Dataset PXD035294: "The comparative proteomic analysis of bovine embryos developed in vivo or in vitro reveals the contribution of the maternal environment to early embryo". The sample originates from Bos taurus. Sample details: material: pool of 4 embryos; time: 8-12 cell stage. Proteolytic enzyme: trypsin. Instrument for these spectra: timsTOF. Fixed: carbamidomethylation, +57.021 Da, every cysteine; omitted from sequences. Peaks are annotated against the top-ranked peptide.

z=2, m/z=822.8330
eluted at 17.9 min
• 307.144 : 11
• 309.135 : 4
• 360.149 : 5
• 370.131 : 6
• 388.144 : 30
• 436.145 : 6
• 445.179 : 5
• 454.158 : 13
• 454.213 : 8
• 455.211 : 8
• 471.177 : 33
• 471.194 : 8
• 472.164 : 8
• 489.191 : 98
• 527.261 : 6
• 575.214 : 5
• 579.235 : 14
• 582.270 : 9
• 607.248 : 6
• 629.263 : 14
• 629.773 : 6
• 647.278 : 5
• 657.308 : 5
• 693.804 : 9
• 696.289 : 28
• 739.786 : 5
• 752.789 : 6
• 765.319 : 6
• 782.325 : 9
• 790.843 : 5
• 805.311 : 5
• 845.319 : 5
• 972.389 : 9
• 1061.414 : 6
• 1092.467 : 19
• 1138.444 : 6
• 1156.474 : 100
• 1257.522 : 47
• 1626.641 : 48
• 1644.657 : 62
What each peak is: 1156.474 is y9, 489.191 is b5, 1644.657 is prec, 1257.522 is y10, 471.177 is b5-H2O, 388.144 is b4, 629.263 is y10++, 307.144 is y2, 972.389 is y7, 582.270 is y4, 472.164 is b5-NH3, 454.213 is y3, 370.131 is b4-H2O, 765.319 is y13++, 575.214 is internal PSQM[+15.9949]D, 360.149 is a4
Top candidate: DSGQTPSQM[+15.9949]DQFCK (high)
Mods: oxidation on M9
Chemical formula: C65H101N19O27S2
Calculated monoisotopic mass: 1643.6556 Da
Mass error: -2.5 ppm
Explained intensity: 65%
Bond coverage: 7 of 13
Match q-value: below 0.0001
Source protein: RAB32, member RAS onco family (RAB32, E1BA60)
Position in protein: 395-408
Precursor neutral mass: 1643.651 Da
Order not shown by the fragments: S2-Q4, P6-S7, Q8-D10, C13-K14